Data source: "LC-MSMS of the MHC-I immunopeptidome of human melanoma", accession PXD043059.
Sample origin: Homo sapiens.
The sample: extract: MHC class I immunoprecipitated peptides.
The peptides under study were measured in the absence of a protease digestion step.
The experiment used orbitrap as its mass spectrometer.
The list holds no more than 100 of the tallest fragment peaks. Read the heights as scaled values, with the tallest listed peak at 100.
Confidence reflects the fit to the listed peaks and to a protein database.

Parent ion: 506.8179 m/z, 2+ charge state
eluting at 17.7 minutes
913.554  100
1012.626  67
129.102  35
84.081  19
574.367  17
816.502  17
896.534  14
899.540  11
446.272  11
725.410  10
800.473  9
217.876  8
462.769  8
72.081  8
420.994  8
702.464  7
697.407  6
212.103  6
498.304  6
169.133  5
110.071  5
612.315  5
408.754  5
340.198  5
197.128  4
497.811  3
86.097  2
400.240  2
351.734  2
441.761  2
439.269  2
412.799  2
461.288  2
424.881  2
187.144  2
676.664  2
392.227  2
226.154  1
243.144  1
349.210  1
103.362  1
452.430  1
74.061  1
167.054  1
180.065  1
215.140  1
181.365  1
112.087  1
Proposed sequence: VPNKKGTRL
Probability correct: 99%
Mods: none
Formula: C44H81N15O12
Calculated monoisotopic mass: 1011.6189 Da
Precursor mass error: +2.3 ppm
Share of listed intensity explained: 71%
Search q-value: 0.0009
Organism: Homo sapiens
Neutral mass: 1011.621 Da
Explained peaks: Imm-V = 72.081, Imm-T = 74.061, Imm-K-NH3 = 84.081, Imm-L/I = 86.097, Imm-R-NH3 = 112.087, a2 = 169.133, b2 = 197.128, internal PN = 212.103, internal NK = 243.144, internal PNK = 340.198, y6 2+ = 351.734, y7-NH3 2+ = 400.240, y7 2+ = 408.754, b4 = 439.269, y4 = 446.272, precursor-H2O 2+ = 497.811, precursor-NH3 2+ = 498.304, y5 = 574.367, y6 = 702.464, y7 = 816.502, y8-NH3 = 896.534, y8 = 913.554, precursor = 1012.626